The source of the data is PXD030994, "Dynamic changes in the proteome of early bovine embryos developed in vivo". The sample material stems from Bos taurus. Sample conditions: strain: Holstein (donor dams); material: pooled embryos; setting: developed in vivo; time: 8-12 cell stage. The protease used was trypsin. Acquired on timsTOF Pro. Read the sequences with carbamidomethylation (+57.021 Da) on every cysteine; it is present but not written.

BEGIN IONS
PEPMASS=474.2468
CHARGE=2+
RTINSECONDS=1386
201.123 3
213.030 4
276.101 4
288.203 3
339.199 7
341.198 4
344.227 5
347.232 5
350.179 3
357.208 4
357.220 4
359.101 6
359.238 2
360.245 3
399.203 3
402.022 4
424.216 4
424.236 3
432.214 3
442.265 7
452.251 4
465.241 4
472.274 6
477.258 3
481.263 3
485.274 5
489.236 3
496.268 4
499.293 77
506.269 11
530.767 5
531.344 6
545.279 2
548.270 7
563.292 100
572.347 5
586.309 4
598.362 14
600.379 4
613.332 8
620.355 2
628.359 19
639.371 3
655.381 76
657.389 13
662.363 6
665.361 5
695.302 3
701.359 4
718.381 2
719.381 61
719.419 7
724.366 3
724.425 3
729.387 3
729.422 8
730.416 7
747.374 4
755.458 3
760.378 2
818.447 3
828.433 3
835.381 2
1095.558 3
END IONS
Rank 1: EVGVGM(+15.99)ALR (high)
Precursor error: -12.2 ppm; Explained intensity: 62%; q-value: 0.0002; Protein's organism: Bos taurus; Stretches of unproven order: L8-R9
Annotation:
201.123  a2
276.101  internal GM(+15.99)A
288.203  y2
359.238  y3
424.216  b5-18
465.241  prec-18^2
489.236  y4-17
499.293  y5-64
506.269  y4
563.292  y5
598.362  y6-64
655.381  y7-64
662.363  y6
719.381  y7
818.447  y8